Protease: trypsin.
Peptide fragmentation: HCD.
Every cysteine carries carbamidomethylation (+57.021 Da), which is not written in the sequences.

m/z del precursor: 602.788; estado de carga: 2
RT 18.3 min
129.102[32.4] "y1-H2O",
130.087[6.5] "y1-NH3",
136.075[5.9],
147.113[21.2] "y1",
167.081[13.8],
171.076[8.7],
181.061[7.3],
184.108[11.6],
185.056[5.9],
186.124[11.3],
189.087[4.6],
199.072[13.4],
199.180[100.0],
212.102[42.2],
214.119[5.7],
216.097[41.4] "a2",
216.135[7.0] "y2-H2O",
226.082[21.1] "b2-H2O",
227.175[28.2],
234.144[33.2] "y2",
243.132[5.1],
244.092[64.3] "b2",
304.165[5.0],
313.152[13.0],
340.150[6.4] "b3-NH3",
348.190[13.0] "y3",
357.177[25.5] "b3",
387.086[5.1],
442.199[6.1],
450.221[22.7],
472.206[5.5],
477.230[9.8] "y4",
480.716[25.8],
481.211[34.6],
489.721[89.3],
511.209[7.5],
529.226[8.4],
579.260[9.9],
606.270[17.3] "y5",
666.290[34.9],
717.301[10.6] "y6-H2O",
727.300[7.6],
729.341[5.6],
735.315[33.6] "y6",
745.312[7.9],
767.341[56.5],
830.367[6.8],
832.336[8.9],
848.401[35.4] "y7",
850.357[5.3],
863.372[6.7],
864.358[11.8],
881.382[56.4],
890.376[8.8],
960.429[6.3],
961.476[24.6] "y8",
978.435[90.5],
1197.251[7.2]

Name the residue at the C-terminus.
K, that is, lysine.

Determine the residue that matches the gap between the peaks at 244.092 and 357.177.
A residue mass of 113.084, that of leucine or isoleucine (L/I), matches the observed gap of 113.085.

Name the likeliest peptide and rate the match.
* NEIIEEENSK (confidence 99%)